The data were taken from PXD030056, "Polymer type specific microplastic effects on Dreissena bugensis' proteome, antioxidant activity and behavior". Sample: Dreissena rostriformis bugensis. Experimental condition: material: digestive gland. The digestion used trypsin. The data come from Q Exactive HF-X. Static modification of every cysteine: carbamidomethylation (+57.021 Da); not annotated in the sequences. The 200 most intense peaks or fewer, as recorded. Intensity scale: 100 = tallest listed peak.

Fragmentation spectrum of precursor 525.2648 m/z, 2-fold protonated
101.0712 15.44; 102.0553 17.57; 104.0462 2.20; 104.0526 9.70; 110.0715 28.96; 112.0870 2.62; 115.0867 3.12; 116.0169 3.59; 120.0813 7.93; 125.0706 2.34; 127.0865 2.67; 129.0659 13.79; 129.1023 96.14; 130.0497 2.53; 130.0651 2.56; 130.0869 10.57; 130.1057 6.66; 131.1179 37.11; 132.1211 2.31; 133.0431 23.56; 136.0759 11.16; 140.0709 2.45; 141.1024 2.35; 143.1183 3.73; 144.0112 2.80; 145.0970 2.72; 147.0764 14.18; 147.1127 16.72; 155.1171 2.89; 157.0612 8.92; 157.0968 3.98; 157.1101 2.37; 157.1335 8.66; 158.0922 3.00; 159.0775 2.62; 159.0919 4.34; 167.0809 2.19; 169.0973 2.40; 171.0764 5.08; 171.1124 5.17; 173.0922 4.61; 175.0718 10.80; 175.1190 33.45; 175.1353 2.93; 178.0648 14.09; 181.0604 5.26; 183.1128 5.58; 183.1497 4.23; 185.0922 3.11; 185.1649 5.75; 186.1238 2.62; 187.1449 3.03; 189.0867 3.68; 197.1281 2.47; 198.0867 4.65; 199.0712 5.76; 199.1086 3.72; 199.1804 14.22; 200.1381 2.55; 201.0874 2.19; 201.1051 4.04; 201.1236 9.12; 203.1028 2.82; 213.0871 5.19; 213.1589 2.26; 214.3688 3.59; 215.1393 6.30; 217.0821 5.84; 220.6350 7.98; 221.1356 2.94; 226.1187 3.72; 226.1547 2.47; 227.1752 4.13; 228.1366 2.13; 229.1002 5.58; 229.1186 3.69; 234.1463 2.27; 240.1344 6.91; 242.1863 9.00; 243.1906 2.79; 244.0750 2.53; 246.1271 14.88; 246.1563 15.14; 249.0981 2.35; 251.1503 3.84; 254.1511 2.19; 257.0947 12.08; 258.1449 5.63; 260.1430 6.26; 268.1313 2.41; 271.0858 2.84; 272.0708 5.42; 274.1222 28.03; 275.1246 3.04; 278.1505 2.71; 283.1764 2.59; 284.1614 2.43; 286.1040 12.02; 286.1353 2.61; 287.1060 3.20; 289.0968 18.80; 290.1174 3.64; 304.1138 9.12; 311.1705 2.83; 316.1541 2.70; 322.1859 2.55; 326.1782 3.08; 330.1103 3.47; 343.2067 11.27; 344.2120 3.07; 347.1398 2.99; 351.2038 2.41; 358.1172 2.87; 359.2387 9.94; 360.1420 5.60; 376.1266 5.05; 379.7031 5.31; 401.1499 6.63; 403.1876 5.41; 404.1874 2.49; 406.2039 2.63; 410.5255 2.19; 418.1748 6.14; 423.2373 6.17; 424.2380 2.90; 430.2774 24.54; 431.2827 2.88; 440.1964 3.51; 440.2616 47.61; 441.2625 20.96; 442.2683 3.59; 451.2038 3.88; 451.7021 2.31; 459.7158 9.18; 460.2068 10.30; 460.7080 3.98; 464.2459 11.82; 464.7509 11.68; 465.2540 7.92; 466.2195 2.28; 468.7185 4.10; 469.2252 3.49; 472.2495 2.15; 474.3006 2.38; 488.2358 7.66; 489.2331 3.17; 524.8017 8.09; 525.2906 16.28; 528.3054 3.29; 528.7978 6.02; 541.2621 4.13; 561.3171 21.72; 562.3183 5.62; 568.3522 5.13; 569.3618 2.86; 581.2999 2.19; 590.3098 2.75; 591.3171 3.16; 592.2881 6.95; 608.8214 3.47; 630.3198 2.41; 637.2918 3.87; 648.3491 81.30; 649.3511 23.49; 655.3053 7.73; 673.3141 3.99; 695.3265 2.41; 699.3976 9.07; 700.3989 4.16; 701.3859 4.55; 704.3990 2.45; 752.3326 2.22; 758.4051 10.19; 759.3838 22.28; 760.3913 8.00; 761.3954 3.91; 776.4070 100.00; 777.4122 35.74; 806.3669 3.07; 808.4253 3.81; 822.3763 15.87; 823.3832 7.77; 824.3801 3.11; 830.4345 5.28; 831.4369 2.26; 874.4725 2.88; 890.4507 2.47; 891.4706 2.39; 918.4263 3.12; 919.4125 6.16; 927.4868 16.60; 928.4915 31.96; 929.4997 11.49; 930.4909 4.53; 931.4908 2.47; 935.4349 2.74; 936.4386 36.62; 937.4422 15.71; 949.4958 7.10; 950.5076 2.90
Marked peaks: 175.1190 y1 +R | 246.1563 y2 +A | 359.2387 y3 +I | 430.2774 y4 +A | 561.3171 y5 +M | 648.3491 y6 +S | 776.4070 y7 +Q | 936.4386 y8 +C | 468.7185 y8^2 | 274.1222 b2 +IC | 157.1101 y1-H2O | 158.0922 y1-NH3 | 759.3838 y7-NH3 | 379.7031 y7-H2O^2 | 918.4263 y8-H2O | 919.4125 y8-NH3 | 459.7158 y8-H2O^2 | 460.2068 y8-NH3^2 | 246.1271 a2 | 290.1174 int. SMA | 347.1398 int. QSM | 358.1172 int. CQS-H2O | 376.1266 int. CQS | 418.1748 int. QSMA | 101.0712 imm Q | 104.0526 imm M | 112.0870 imm R-NH3 | 133.0431 imm C(cam) | 275.1246 b2+i | 431.2827 y4+i | 460.7080 y8-NH3^2+i | 562.3183 y5+i | 649.3511 y6+i | 760.3913 y7-NH3+i | 761.3954 y7-NH3+2i | 777.4122 y7+i | 937.4422 y8+i
Top hit: ICQSMAIAR (confidence 0.99)
Modified residues: only the fixed ones; Molecular formula: C42H76N14O13S2; Calculated mass: 1048.5158 Da; Mass error: -0.7 ppm; Cleavages seen: 8 of 8; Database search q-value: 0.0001; From protein: Glutathione S-transferase (DPMN_004070, A0A9D4MMX5); Location: 61-69; Observed mass: 1048.515 Da
Probably co-isolated: SSEVLKPMMKPPAR, charge 3, m/z 524.29; its peaks: 175.0718 b2 | 304.1138 b3 | 343.2067 y3 | 440.2616 y4 | 568.3522 y5 | 699.3976 y6 | 830.4345 y7 | 927.4868 y8